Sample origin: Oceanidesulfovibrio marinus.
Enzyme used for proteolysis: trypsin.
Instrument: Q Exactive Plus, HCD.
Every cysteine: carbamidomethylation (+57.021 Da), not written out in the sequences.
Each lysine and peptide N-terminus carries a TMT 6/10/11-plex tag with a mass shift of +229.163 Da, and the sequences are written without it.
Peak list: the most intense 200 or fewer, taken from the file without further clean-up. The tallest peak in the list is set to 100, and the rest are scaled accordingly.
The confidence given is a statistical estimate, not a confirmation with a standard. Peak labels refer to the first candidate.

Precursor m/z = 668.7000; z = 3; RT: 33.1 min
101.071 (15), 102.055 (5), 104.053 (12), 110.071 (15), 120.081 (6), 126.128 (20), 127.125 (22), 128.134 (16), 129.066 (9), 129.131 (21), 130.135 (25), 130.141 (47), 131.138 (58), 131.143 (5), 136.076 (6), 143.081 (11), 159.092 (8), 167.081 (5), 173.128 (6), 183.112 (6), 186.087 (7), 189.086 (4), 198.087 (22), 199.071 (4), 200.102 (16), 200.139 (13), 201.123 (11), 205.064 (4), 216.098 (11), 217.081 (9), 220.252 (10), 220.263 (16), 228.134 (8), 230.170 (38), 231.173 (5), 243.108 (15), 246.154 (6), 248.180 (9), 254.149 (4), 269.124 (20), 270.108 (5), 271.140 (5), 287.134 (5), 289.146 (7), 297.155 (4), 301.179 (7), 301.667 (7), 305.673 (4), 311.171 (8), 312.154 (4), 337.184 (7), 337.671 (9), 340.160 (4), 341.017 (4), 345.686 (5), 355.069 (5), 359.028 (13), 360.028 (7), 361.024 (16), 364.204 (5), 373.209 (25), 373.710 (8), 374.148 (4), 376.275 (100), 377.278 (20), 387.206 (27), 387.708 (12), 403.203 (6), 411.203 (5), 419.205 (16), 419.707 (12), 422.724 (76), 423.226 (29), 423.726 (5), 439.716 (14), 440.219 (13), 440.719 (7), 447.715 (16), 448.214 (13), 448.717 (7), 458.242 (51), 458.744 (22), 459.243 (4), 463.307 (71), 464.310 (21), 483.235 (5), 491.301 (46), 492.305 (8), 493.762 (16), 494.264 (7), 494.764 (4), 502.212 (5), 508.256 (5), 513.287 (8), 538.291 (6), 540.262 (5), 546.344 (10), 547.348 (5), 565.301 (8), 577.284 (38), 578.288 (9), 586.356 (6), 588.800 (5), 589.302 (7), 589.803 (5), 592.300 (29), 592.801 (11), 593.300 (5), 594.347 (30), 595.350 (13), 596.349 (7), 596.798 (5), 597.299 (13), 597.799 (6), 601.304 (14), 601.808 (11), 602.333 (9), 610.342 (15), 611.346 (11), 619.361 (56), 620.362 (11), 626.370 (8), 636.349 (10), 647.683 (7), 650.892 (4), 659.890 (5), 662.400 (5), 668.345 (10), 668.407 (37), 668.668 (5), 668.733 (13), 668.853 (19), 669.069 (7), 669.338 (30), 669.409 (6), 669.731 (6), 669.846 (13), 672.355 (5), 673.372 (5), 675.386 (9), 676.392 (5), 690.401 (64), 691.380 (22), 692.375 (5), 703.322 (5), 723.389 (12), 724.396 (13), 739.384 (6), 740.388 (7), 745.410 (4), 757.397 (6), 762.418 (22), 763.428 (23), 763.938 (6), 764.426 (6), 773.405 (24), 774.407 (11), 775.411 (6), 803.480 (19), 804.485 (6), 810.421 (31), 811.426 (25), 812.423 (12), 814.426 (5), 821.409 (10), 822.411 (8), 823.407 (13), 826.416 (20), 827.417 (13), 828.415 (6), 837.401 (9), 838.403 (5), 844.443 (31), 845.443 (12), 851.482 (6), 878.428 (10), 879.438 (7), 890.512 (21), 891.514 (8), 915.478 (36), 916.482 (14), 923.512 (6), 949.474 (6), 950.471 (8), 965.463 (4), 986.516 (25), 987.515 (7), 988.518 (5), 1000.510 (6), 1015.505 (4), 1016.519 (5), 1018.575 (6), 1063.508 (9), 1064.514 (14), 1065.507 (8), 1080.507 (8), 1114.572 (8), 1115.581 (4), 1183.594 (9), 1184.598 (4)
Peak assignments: 376.28 (y1), 690.40 (y4), 131.14 (tag reporter), 619.36 (y3), 130.14 (tag reporter), 491.30 (y2), 230.17 (cleaved tag), 577.28 (b3), 915.48 (b7), 844.44 (b6), 986.52 (b8), 130.14 (tag reporter), 773.41 (b5), 127.13 (tag reporter), 129.13 (tag reporter), 890.51 (y6), 126.13 (tag reporter), 269.12 (AQS-H2O internal), 377.28 (y1 iso1), 803.48 (y5), 128.13 (tag reporter), 101.07 (Imm-Q), 610.34 (b4-CH4SO), 916.48 (b7 iso1), 104.05 (Imm-M), 845.44 (b6 iso1), 611.35 (b4-CH4SO iso1), 774.41 (b5 iso1), 620.36 (y3 iso1), 578.29 (b3 iso1), 602.33 (y3-NH3), 1183.59 (b10-H2O), 513.29 (b3-CH4SO), 492.31 (y2 iso1), 1114.57 (b9), 891.51 (y6 iso1), 301.67 (y3-NH3 2+), 987.52 (b8 iso1), 301.18 (y3-H2O 2+), 246.15 (y2 2+), 851.48 (b7-CH4SO), 804.49 (y5 iso1), 1018.58 (y7), 775.41 (b5 iso2), 231.17 (cleaved tag iso1), 102.06 (Imm-E), 287.13 (AQS internal), 271.14 (AAQ internal), 988.52 (b8 iso2), 673.37 (y4-NH3), 131.14 (tag reporter), 1184.60 (b10-H2O iso1), 745.41 (a5), 1115.58 (b9 iso1)
Assignment: AM[Oxidation]EPVAAAQSLAQDK
Probability correct: 99%
Could also be: -
PTMs: oxidation on M2
Bonds covered: 11 of 14
Protein: HD domain-containing protein (DQK91_01955, A0A6P1ZQ63)
Protein's organism: Oceanidesulfovibrio marinus
Observed mass: 2003.078 Da
Likely interfering peptide: M[Oxidation]AEIM[Oxidation]GANISEMSK (3+), giving 463.31 (y2), 594.35 (y3), 723.39 (y4), 810.42 (y5), 837.40 (b5), 965.46 (b7)